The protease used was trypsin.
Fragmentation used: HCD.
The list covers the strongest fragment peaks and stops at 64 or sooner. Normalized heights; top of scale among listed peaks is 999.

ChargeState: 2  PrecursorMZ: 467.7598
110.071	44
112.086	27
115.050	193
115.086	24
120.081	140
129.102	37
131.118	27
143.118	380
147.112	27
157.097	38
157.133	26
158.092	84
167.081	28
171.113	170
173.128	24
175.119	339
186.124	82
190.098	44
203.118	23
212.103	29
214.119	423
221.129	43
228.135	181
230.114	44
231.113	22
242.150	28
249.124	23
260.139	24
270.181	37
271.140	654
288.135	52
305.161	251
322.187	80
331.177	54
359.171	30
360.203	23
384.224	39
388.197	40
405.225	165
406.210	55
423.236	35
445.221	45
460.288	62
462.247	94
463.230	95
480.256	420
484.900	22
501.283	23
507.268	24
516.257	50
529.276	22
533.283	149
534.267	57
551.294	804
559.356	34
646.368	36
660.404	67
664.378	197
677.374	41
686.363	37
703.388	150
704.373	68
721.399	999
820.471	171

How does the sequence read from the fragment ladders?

Charge 2+ and m/z 467.7598 put the neutral mass of the precursor at 933.505 Da.

For the y series, read from the C-terminus and start from water plus a proton (19.018):
y1 175.119: +156.101 = R
y2 322.187: +147.068 = F
y3 423.236: +101.049 = T
y4 480.256: +57.020 = G
y5 551.294: +71.038 = A
y6 664.378: +113.084 = L/I
y7 721.399: +57.021 = G
y8 820.471: +99.072 = V
MH+ minus the last y ion: 114.04 = tentatively N, or G + G

b ladder from the N-terminus, baseline proton = 1.007:
b ion 115.050: +114.043 = tentatively N, or G + G
b ion 214.119: +99.069 = V
b ion 271.140: +57.021 = G
b ion 384.224: +113.084 = L/I

These singly charged ions give only part of the sequence: <114.043>VGLAGTFR. I and L are not distinguished.

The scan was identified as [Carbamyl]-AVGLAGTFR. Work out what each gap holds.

[Carbamyl]-A accounts for the 114.043 gap (calc. 114.043).
Total: 933.503 Da calculated, 933.505 Da from the precursor.

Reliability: secure, 99%
Ion assignments: R-NH3 immonium at 112.086, b1 at 115.050, F immonium at 120.081, internal-VG-CO at 129.102, internal-GL-CO at 143.118, internal-VG at 157.097, y1-NH3 at 158.092, internal-GL at 171.113, y1 at 175.119, a2 at 186.124, internal-AGT-H2O at 212.103, b2 at 214.119, internal-TF-CO at 221.129, internal-AGT at 230.114, internal-TF-H2O at 231.113, internal-GLA at 242.150, internal-TF at 249.124, internal-VGL at 270.181, b3 at 271.140, y2-NH3 at 305.161, y2 at 322.187, b4 at 384.224, y3-H2O at 405.225, y3-NH3 at 406.210, y3 at 423.236, y4-H2O at 462.247, y4-NH3 at 463.230, y4 at 480.256, y5-H2O at 533.283, y5-NH3 at 534.267, y5 at 551.294, y6-H2O at 646.368, y6 at 664.378, y7-H2O at 703.388, y7-NH3 at 704.373, y7 at 721.399, y8 at 820.471